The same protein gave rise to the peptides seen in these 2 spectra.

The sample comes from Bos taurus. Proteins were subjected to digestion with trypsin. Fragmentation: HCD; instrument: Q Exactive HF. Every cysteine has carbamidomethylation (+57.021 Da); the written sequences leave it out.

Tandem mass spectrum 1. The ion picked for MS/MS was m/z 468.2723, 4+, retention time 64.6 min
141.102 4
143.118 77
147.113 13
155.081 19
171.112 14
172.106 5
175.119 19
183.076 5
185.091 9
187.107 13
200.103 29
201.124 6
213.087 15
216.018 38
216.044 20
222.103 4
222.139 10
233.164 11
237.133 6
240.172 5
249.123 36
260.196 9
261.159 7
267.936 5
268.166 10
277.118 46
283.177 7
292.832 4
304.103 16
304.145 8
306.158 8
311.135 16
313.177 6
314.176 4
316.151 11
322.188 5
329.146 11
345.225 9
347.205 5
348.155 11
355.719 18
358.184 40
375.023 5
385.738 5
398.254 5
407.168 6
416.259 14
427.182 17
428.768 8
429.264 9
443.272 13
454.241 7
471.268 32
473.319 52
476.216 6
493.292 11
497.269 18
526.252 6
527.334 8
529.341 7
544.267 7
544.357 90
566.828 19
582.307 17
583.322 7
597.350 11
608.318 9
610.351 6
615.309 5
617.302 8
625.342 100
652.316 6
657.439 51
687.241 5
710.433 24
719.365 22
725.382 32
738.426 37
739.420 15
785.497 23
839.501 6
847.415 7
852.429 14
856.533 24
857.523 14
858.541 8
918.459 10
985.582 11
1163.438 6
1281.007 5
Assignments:
y1 +K	147.113
y4 +GLR	473.319
y5 +A	544.357
y6 +I	657.439
y7 +Q	785.497
y8 +A	856.533
y8(2+)	428.768
y9 +E	985.582
y9(2+)	493.292
y10(2+) +F	566.828
b3 +SNR	358.184
b4 +L	471.268
b6 +PG	625.342
b6(2+)	313.177
b7 +I	738.426
y5-NH3	527.334
y8-NH3	839.501
b4-NH3	454.241
b6-NH3	608.318
a4	443.272
a6	597.350
a7	710.433
internal LPG	268.166
internal EAQ-H2O	311.135
internal EAQ	329.146
internal FEA	348.155
internal AGLR	398.254
internal FEAQ	476.216
First choice: SNRLPGIFEAQIAGLRK
Est. probability: 99%

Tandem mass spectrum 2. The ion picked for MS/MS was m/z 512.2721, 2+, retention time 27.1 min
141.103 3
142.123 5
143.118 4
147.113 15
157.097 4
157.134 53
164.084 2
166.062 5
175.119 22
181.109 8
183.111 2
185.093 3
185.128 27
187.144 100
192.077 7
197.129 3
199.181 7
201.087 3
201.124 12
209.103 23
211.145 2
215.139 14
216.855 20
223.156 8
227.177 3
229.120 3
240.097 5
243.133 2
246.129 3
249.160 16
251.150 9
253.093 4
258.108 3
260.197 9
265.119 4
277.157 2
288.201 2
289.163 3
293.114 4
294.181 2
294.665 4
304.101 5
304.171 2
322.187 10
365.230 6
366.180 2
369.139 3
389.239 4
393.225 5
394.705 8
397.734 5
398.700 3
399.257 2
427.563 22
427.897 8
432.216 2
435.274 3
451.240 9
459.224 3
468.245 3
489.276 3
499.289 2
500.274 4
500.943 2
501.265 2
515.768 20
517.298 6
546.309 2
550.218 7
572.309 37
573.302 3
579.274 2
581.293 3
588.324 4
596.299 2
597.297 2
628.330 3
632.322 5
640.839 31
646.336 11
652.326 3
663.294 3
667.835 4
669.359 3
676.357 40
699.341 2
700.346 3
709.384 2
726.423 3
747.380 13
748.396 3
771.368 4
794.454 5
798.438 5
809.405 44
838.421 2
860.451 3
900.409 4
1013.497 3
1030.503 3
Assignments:
y1 +K	147.113
y2 +L	260.197
y3 +E	389.239
y4 +Q	517.298
y5 +E	646.336
y6 +Y	809.405
b2 +TL	215.139
y4-H2O	499.289
y4-NH3	500.274
y5-H2O	628.330
b2-H2O	197.129
a2	187.144
internal YEQE	550.218
First choice: TLYEQELK
Est. probability: 90%
Other candidates: TIYEQELK (confidence 5%)

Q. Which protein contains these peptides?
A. Keratin, type II cytoskeletal 7 (KRT7, Q29S21).

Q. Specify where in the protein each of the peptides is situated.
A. SNRLPGIFEAQIAGLRK (135-151), TLYEQELK (228-235).

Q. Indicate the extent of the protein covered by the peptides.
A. Sequence coverage is 5% (25 of 466 residues).